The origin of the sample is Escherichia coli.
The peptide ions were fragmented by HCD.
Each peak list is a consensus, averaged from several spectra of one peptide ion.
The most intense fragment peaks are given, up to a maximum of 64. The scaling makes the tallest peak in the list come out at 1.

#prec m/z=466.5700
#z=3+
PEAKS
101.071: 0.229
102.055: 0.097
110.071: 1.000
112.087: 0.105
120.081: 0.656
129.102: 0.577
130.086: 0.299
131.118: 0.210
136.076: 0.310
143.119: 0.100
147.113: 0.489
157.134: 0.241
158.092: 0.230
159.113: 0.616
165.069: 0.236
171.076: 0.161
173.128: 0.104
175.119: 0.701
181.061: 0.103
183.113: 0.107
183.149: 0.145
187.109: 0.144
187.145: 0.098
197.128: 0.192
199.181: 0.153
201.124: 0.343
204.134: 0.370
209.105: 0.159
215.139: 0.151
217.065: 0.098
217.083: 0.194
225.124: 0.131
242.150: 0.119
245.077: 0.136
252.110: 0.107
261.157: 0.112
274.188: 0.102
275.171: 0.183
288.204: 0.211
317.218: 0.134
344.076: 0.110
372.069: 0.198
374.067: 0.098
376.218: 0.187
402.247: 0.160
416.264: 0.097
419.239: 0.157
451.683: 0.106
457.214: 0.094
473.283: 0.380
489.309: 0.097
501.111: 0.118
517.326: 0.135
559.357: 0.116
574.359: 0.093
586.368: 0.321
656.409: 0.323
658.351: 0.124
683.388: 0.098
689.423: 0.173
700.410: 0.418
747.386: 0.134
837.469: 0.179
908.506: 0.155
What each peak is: 175.12 = y1, 274.19 = y2, 402.25 = y3, 473.28 = y4, 586.37 = y5, 700.41 = y6, 837.47 = y7, 419.24 = y7^2, 908.51 = y8, 158.09 = y1-NH3, 683.39 = y6-NH3, 101.07 = imm(Q), 110.07 = imm(H), 112.09 = imm(R-NH3)
Assignment: M(+15.99)NDIAHNLAQVR
Probability correct: 99%
Calculated mass: 1396.6881 Da; Share of listed intensity explained: 30%; Bonds covered: 8 of 11; Protein: Pyridoxal phosphate homeostasis protein (yggS, P67080); Residues: 1-12; Taxon: Escherichia coli; Stretches of unproven order: M1-I4